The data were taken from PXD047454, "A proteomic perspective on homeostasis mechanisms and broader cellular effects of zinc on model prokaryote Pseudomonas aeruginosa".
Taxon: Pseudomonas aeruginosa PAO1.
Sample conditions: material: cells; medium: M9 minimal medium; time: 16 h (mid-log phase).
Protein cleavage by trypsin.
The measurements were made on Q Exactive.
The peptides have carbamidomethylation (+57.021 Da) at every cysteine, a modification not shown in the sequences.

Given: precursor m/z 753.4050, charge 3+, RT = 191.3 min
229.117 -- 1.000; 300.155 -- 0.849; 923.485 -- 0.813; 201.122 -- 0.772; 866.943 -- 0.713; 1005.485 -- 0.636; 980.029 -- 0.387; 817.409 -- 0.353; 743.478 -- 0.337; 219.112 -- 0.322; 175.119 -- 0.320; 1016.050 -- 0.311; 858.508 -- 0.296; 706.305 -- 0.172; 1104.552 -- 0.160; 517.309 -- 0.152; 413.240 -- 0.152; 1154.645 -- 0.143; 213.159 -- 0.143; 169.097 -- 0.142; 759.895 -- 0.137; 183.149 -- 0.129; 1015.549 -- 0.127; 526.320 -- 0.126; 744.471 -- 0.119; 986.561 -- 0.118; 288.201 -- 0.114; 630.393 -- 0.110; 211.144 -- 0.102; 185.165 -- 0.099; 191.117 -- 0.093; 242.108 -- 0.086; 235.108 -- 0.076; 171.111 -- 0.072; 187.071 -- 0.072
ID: DLALLVDQDVPAQDILTQIR plus a sodium ion in place of a proton (+21.982 Da), site not determined
Est. probability: 0.90
Protein match: Phenylalanine--tRNA ligase beta subunit (pheT, Q9I0A4); Taxon: Pseudomonas aeruginosa
Matched peaks: b2 229.117, b3 300.155, y16^2 923.485, a2 201.122, y15^2 866.943, b9 1005.485, y17^2 980.029, y14^2 817.409, y6 743.478, y1 175.119, y7 858.508, b10 1104.552, y4 517.309, b4 413.240, y10 1154.645, internal-LV 213.159, internal-PA 169.097, y13^2 759.895, y18^2 1015.549, b5 526.320, y8 986.561, y2 288.201, y5 630.393, internal-LV-28 185.165